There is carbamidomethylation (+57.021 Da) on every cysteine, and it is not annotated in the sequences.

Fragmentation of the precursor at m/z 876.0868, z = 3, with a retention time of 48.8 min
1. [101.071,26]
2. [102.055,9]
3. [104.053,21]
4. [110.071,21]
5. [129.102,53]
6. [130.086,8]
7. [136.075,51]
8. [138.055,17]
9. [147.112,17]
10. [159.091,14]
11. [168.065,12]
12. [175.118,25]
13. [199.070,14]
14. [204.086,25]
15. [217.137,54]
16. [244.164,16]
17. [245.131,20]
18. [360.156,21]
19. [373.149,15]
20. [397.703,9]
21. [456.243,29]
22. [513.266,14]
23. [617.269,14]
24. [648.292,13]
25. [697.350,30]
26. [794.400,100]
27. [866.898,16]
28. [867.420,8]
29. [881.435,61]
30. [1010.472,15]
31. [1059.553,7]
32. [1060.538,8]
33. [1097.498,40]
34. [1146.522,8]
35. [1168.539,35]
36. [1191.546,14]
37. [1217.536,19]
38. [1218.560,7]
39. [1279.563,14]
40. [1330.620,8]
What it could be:
* MIDWATQKNEIQASESPPSGPPDK: near certain, 99%
Modifications: none; Chemical formula: C113H176N30O40S; Calculated monoisotopic mass: 2625.2381 Da; Mass error: +0.2 ppm; Backbone bonds with an ion: 13 of 23; Protein match: Uncharacterized protein SPEM2 (SPEM2, Q0P670); Species: Homo sapiens; Residues the ladder does not order: M1-I2, W4-A5, T6-I11, P18-S19, P21-D23
Fragment matches:
Q immonium: 101.07
E immonium: 102.06
M immonium: 104.05
y1-18: 129.10
y1-17: 130.09
y1: 147.11
W immonium: 159.09
a2: 217.14
b2: 245.13
b3: 360.16
int DWA: 373.15
y8^2: 397.70
y4: 456.24
y5: 513.27
b5: 617.27
y7: 697.35
y8: 794.40
y9: 881.44
y10: 1010.47
y11: 1097.50
y12: 1168.54
y22^2: 1191.55
y13-17: 1279.56
b11: 1330.62

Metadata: Taxon: Homo sapiens. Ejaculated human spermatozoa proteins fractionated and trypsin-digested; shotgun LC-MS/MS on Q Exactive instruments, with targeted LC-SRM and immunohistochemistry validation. Conditions of this sample: material: ejaculated spermatozoa. Cleavage enzyme: trypsin. Fragmentation | HCD.